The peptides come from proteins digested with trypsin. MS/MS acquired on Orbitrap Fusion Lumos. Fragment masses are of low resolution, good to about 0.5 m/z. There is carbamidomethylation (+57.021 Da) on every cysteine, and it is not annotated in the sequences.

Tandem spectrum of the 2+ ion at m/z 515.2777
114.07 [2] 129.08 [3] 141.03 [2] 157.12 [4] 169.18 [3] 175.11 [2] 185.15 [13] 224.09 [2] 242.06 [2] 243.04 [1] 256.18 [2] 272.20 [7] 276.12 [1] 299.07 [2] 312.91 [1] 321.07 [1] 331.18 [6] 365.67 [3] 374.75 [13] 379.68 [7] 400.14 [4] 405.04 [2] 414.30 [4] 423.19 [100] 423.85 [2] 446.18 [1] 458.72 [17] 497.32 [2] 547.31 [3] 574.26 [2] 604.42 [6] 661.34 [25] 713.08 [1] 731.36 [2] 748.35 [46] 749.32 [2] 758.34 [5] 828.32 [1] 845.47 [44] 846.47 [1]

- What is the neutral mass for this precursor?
  1028.541 Da = 2 × (m/z − 1.00728).

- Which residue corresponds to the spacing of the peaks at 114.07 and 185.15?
  It works out to 71.08, which fits alanine (A) (residue mass 71.04).

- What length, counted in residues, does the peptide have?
  Peptide length = 10 residues.

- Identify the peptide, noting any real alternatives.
  * (ac)-AAPSGGFKPR: 0.99

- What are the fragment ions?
  b1: 114.07
y1: 175.11
b2: 185.15
y2: 272.20
y6²⁺: 331.18
y7-H2O²⁺: 365.67
y7²⁺: 374.75
b8²⁺: 379.68
y3: 400.14
y8-H2O²⁺: 414.30
y8²⁺: 423.19
y9²⁺: 458.72
y4: 547.31
y5: 604.42
y6: 661.34
y7: 748.35
y7 isotope: 749.32
b8: 758.34
y8: 845.47
y8 isotope: 846.47